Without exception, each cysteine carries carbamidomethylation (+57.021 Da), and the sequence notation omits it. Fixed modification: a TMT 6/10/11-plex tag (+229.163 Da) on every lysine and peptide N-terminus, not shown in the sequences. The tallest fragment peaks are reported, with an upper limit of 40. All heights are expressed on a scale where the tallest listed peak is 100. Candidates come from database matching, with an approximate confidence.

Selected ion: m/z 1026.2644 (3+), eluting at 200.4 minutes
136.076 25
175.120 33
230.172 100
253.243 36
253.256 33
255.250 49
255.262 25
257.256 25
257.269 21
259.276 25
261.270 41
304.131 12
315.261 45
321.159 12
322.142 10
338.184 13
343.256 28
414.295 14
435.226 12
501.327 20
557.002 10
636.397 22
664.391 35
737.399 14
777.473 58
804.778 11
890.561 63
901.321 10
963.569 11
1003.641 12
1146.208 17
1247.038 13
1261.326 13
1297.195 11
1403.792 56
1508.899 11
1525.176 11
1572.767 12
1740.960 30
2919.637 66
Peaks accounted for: 175.12 = y1 +R | 338.18 = y2 +Y | 737.40 = y6 | 963.57 = y8 +LI | 1403.79 = y12 | 343.26 = b1 +I | 414.30 = b2 +A | 501.33 = b3 +S | 664.39 = b4 +Y | 777.47 = b5 +L | 890.56 = b6 +L | 1003.64 = b7 +I | 321.16 = y2-17 | 1740.96 = y15-17 | 315.26 = a1 | 636.40 = a4 | 304.13 = ASY-18 internal | 322.14 = ASY internal | 435.23 = ASYL internal | 136.08 = imm(Y) | 230.17 = cleaved tag
Peptide candidates:
1) IASYLLIAGTSPTRPTLELIAQSLYR, 90%
Bond coverage: 12 of 25
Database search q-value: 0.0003
Order not fixed by the main ion series: A8-R14, P15-E18, A21-L24

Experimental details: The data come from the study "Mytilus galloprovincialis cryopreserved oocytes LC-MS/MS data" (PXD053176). Organism(s): Mytilus galloprovincialis. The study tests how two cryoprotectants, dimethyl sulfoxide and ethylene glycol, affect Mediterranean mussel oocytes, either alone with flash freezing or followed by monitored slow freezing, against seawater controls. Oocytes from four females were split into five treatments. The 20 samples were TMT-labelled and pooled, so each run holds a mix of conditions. Sample details: material: oocytes; multiplexed conditions: seawater control, DMSO 1.5 M, ethylene glycol 1.5 M, each cryoprotectant with flash freezing or monitored slow freezing; fraction: 8. Digestion: trypsin. Data were collected on LTQ Orbitrap Elite.